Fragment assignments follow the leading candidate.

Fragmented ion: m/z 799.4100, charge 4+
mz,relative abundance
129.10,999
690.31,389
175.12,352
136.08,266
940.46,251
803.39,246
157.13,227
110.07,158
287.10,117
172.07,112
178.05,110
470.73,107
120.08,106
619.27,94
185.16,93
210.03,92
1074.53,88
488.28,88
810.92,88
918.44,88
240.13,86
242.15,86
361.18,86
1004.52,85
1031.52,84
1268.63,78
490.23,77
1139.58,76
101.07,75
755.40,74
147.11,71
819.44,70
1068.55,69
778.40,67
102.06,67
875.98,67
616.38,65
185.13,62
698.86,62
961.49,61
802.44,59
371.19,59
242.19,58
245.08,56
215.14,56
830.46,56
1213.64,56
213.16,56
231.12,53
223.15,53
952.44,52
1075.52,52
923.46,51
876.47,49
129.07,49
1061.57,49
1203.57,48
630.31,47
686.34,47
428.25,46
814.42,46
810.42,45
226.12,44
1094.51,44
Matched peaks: 690.31 = y6 | 175.12 = y1 | 940.46 = y8 | 803.39 = y7 | 157.13 = a2 | 110.07 = H immonium | 470.73 = y8^2+ | 619.27 = y5 | 1074.53 = b9 | 810.92 = y14-NH3^2+ | 242.15 = int. LQ | 361.18 = y3 | 1004.52 = y17^2+ | 1268.63 = y11 | 490.23 = y4 | 1139.58 = y10 | 101.07 = Q immonium | 755.40 = y13^2+ | 819.44 = y14^2+ | 1068.55 = y9 | 102.06 = E immonium | 875.98 = y15^2+ | 185.13 = b2 | 698.86 = y12^2+ | 961.49 = y24^3+ | 371.19 = int. ELQ | 242.19 = int. LK | 245.08 = int. DE | 686.34 = b6 | 428.25 = b4 | 814.42 = b7 | 810.42 = y14-H2O^2+
ID: ALKDEEKMELQEIQLKEAKHIAEEADR
ID confidence: 90%
Modifications: none
Calculated monoisotopic mass: 3193.6289 Da
Share of listed intensity explained: 51%
Cleavages seen: 21 of 26
Species: Homo sapiens
Precursor neutral mass: 3193.611 Da
Order not fixed by the main ion series: A1-L2, M8-E9, Q11-E12, A25-D26

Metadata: The sample under study is from Homo sapiens. Sample details: material: peripheral blood mononuclear cells; treatment: inflammatory stimulation; extract: cytoplasmic protein fraction; method: Q Exactive, shotgun LC-MS/MS. The digest was prepared with trypsin. Fragmentation: HCD.